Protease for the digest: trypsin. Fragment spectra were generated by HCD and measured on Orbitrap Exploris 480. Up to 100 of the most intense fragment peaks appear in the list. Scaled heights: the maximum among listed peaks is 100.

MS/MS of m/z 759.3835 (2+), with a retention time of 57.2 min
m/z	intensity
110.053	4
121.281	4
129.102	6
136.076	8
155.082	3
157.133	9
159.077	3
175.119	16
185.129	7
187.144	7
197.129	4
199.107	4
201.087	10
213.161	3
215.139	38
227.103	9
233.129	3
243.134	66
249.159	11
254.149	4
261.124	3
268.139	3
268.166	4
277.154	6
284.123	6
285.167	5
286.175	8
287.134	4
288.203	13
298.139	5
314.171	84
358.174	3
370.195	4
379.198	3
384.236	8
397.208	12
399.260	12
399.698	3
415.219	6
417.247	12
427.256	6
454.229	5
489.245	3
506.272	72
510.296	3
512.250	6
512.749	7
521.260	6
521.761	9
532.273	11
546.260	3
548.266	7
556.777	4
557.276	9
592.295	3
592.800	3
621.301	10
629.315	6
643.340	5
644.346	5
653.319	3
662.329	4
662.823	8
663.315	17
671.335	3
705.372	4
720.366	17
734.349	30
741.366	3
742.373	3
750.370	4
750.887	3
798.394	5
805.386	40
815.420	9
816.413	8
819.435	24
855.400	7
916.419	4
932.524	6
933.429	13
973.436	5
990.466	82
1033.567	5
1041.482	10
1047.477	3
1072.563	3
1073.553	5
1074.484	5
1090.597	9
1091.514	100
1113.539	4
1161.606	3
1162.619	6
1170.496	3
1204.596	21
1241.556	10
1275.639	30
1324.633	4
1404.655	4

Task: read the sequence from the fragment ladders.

The 2+ precursor ion, m/z 759.3835, has neutral mass 1516.752 Da.

y-ion ladder, read starting at the C-terminus, from H2O plus a proton (19.018):
y1 175.119: +156.101 = R
y2 288.203: +113.084 = L/I
y3 417.247: +129.044 = E
y4 532.273: +115.026 = D
y5 663.315: +131.042 = M
y6 734.349: +71.034 = A
y7 805.386: +71.037 = A
y9 990.466: +185.080 = a gap (could be A + N, or G + Q, in either order)
y10 1091.514: +101.048 = T
y11 1204.596: +113.082 = L/I
y12 1275.639: +71.043 = A
Beyond the last y ion, up to the whole peptide (MH+): 242.12 = a gap (could be E + L/I, or K + N, or N + Q, in either order)

b-ion ladder, read starting at the N-terminus, from a single proton (1.007):
b2 243.134: +242.127 = a gap (could be E + L/I, or K + N, in either order)
b3 314.171: +71.037 = A
b4 427.256: +113.085 = L/I

Partial sequence: <242.127>ALT<185.080>AAMDELR. Mass does not tell L from I, so L stands for either.

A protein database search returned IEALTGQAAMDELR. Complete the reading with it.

IE accounts for the 242.127 gap (calc. 242.127).
GQ accounts for the 185.080 gap (calc. 185.080).
Its calculated mass is 1516.756 Da, and the precursor gives 1516.752.

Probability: 99%
Matched peaks: y10 1091.514, b3 314.171, y9 990.466, b2 243.134, y7 805.386, a2 215.139, y12 1275.639, y6 734.349, y11 1204.596, y5 663.315, y1 175.119, y2 288.203, y3 417.247, a4 399.260, y4 532.273, internal-EA 201.087, internal-AL-CO 157.133, a3 286.175, internal-AL 185.129, y12-H2O²⁺ 629.315, internal-EALT 415.219, b4 427.256, y10-NH3 1074.484, y9-NH3 973.436, y8-NH3 916.419, internal-TGQ 287.134, internal-TGQA 358.174, b5-H2O 510.296, internal-TG 159.077, y10²⁺ 546.260
Likely co-fragmented peptide: QRVPYNGPEAAGTIVVDPYAR (3+, m/z 758.39): b2 285.167, b3 384.236, y4 506.272, y5 621.301, b5 644.346, y6 720.366, b7 815.420, y7 819.435, y8 932.524, y9 1033.567